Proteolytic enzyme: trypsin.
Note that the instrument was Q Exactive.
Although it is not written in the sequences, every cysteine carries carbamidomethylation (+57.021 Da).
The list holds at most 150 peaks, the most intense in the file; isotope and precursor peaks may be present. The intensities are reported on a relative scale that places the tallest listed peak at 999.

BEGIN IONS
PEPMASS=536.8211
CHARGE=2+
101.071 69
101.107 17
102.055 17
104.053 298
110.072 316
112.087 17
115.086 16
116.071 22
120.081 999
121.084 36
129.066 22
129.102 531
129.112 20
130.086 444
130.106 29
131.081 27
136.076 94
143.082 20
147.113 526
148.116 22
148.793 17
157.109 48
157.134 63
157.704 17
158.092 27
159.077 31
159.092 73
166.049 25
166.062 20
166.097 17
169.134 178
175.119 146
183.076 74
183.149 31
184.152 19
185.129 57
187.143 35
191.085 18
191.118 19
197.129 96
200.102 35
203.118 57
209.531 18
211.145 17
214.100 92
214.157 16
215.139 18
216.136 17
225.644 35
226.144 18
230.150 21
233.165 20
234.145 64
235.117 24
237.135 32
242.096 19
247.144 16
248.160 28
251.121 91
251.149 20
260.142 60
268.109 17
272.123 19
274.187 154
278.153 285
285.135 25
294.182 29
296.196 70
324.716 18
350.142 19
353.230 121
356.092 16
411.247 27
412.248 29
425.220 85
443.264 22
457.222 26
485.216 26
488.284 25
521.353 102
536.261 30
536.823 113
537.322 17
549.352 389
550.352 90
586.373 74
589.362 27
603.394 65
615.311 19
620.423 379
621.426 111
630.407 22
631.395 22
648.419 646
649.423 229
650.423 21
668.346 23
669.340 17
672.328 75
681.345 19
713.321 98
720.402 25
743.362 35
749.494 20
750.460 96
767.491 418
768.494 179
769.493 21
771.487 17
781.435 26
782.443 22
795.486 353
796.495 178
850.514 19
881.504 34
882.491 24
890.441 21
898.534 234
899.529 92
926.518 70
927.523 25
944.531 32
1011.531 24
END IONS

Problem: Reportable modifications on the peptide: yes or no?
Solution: None to report.

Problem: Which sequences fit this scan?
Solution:
1. RPVPVVFMK (firm, 99%)

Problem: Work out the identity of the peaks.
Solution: 101.107 [immonium K], 104.053 [immonium M], 112.087 [immonium R-NH3], 120.081 [immonium F], 121.084 [immonium F M+1], 129.102 [y1-H2O], 129.112 [a1], 130.086 [y1-NH3], 130.106 [y1-H2O M+1], 147.113 [y1], 148.116 [y1 M+1], 169.134 [internal PV-CO], 197.129 [internal PV], 225.644 [b4++], 226.144 [b4++ M+1], 237.135 [b2-NH3], 247.144 [internal VF], 260.142 [y2-H2O], 278.153 [y2], 294.182 [internal PVP], 296.196 [internal VPV], 324.716 [b6++], 353.230 [b3], 425.220 [y3], 443.264 [internal PVVF], 521.353 [a5], 536.823 [precursor++], 537.322 [precursor++ M+1], 549.352 [b5], 550.352 [b5 M+1], 620.423 [a6], 621.426 [a6 M+1], 630.407 [b6-H2O], 631.395 [b6-NH3], 648.419 [b6], 649.423 [b6 M+1], 650.423 [b6 M+2], 720.402 [y6], 767.491 [a7], 768.494 [a7 M+1], 769.493 [a7 M+2], 795.486 [b7], 796.495 [b7 M+1], 898.534 [a8], 926.518 [b8], 927.523 [b8 M+1]